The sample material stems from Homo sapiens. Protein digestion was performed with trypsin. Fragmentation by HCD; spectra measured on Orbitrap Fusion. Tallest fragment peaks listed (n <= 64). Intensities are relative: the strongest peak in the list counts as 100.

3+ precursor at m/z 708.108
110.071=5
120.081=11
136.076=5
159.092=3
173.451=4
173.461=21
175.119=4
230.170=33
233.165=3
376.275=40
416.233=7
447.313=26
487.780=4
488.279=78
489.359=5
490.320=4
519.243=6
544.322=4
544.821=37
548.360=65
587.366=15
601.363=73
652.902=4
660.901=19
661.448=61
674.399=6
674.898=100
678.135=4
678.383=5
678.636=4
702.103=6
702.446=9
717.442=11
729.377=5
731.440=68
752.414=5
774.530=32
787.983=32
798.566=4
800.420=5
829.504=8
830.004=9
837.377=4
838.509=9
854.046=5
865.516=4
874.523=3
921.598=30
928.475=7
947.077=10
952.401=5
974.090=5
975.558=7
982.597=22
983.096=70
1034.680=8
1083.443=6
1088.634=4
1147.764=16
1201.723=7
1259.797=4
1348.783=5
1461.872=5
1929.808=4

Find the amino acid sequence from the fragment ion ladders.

Precursor at m/z 708.108 and 3+, hence neutral mass 2121.302 Da.

From a start of water plus a proton (19.018), the y ions read from the C-terminal end:
y1 376.275: +357.257 = K(+229.16)
y2 447.313: +71.038 = A
y3 548.360: +101.047 = T
y4 661.448: +113.088 = L/I
y5 774.530: +113.082 = L/I
y6 921.598: +147.068 = F
y7 1034.680: +113.082 = L/I
y8 1147.764: +113.084 = L/I
Last y ion to MH+: 974.55 = residues left unassigned

b ions read from the N-terminal end; the starting point is a proton (1.007):
b? 416.233: +415.226 = a mass that would fit W, or A + D, or E + G, after taking off the terminal +229.16
b? 975.558: +559.325 = residues left unassigned
b? 1088.634: +113.076 = L/I
b? 1201.723: +113.089 = L/I
b? 1348.783: +147.060 = F
b? 1461.872: +113.089 = L/I

Partial sequence: {415.226}{559.325}LLFLLTAK[+229.1629]. L stands for leucine or isoleucine, which have the same mass.

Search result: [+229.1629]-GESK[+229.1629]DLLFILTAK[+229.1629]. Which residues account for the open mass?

- [+229.1629]-GE: calculated 415.227, observed 415.226
- SK[+229.1629]D: calculated 559.317, observed 559.325
Peptide mass: 2121.302 Da (calculated).

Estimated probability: 99%
What each peak is: 376.275 (y1), 447.313 (y2), 548.360 (y3), 661.448 (y4), 774.530 (y5), 921.598 (y6), 1034.680 (y7), 1147.764 (y8), 854.046 (y11²⁺), 416.233 (b2), 975.558 (b5), 488.279 (b5²⁺), 1088.634 (b6), 544.821 (b6²⁺), 1201.723 (b7), 601.363 (b7²⁺), 1348.783 (b8), 674.898 (b8²⁺), 1461.872 (b9), 731.440 (b9²⁺), 787.983 (b10²⁺), 838.509 (b11²⁺), 829.504 (b11-H2O²⁺), 865.516 (b12-NH3²⁺), 702.103 (precursor-H2O³⁺), 120.081 (imm F), 230.170 (whole tag), 830.004 (b11-H2O²⁺ 13C)